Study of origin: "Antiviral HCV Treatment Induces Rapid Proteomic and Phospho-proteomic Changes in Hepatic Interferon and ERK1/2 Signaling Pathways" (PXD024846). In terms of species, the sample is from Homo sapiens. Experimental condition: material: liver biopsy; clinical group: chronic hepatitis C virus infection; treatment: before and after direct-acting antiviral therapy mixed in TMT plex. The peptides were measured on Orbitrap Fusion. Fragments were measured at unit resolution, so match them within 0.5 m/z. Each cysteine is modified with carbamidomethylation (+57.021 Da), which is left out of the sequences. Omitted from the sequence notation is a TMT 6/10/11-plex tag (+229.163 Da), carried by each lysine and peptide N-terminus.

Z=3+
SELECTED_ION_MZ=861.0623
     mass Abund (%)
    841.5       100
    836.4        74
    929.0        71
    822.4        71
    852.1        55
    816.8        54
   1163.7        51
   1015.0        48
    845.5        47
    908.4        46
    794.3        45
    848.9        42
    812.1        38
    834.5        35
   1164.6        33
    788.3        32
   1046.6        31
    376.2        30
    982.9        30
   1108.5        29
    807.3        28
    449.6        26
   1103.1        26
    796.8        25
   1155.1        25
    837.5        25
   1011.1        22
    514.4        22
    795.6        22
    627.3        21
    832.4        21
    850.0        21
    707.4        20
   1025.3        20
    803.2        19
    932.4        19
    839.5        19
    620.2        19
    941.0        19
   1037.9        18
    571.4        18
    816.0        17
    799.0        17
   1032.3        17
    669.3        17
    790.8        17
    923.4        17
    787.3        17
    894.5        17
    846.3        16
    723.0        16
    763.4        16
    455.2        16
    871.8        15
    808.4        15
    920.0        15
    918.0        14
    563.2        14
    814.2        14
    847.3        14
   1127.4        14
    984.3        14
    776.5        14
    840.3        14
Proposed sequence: GVS[Phospho]GDRDENSFSLNSSISSSAR (confidence 0.99)
PTMs: phosphorylation on S3
Monoisotopic mass: 2580.1656 Da
Precursor error: -0.2 ppm
Explained intensity: 30%
Bonds covered: 8 of 21
Protein's organism: Homo sapiens
Neutral mass: 2580.165 Da
Order not fixed by the main ion series: G1-S3, G4-D5, R6-E8, N9-F11, S12-L13, S16-I17, S18-R22
Fragment matches:
* 929.0 = y17^2+
* 1015.0 = y19^2+
* 845.5 = b14-98^2+
* 908.4 = y9
* 794.3 = y8
* 788.3 = b13-98^2+
* 1108.5 = y11
* 1155.1 = b21-98^2+
* 514.4 = b8-98^2+
* 627.3 = b5-98
* 707.4 = y7
* 932.4 = b16-98^2+
* 620.2 = y6 or b9^2+
* 1037.9 = b17^2+
* 571.4 = b9-98^2+
* 894.5 = b14^2+
* 455.2 = b3-98 or y9^2+
* 563.2 = b8^2+